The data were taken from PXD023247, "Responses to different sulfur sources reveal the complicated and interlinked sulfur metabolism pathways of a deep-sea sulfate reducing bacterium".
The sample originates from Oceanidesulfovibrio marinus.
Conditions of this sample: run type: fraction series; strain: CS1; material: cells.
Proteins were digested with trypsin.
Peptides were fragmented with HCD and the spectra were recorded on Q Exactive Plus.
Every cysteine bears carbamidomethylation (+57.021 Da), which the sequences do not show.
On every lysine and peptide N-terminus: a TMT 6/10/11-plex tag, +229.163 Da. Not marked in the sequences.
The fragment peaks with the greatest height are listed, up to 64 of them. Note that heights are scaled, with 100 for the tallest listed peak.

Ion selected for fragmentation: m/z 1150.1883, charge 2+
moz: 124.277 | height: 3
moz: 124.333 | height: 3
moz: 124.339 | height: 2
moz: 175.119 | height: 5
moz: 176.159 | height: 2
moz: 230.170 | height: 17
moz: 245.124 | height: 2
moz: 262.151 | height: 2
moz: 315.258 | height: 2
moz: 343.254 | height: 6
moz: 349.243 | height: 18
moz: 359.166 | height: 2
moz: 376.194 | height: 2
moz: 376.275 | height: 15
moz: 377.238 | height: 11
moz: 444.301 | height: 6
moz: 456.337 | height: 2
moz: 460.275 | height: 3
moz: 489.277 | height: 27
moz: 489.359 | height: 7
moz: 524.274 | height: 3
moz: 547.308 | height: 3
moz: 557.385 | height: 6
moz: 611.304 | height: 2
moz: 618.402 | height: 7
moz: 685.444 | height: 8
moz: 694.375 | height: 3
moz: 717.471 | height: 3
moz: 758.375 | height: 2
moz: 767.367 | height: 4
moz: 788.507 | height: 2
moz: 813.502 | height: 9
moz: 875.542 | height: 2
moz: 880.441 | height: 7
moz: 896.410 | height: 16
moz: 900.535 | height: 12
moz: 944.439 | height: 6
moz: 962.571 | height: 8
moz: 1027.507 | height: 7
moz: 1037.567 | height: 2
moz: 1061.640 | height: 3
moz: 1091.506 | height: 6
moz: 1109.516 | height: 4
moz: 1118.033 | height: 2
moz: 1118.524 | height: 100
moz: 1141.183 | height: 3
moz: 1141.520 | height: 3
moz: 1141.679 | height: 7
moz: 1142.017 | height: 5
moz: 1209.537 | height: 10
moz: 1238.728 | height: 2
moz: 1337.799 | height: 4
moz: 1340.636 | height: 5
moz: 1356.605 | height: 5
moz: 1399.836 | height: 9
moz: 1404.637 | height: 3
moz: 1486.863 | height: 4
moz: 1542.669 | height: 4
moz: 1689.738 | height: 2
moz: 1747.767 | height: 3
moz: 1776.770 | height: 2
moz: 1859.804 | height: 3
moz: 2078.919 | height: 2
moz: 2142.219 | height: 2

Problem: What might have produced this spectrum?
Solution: LTLQQSPQLVSSAVEIK
Confidence: firm

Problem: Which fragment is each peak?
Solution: y(1) (376.275), y(2) (489.359), y(3) (618.402), y(4) (717.471), y(5) (788.507), y(6) (875.542), y(7) (962.571), y(8) (1061.640), y(11) (1399.836), y(12) (1486.863), b(1) (343.254), b(2) (444.301), b(3) (557.385), b(4) (685.444), b(5) (813.502), b(6) (900.535), b(9) (1238.728), b(10) (1337.799), a(1) (315.258), p-H2O++ (1141.183), p-NH3++ (1141.679), whole tag (230.170)

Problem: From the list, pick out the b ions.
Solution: b1, b2, b3, b4, b5, b6, b9 and b10.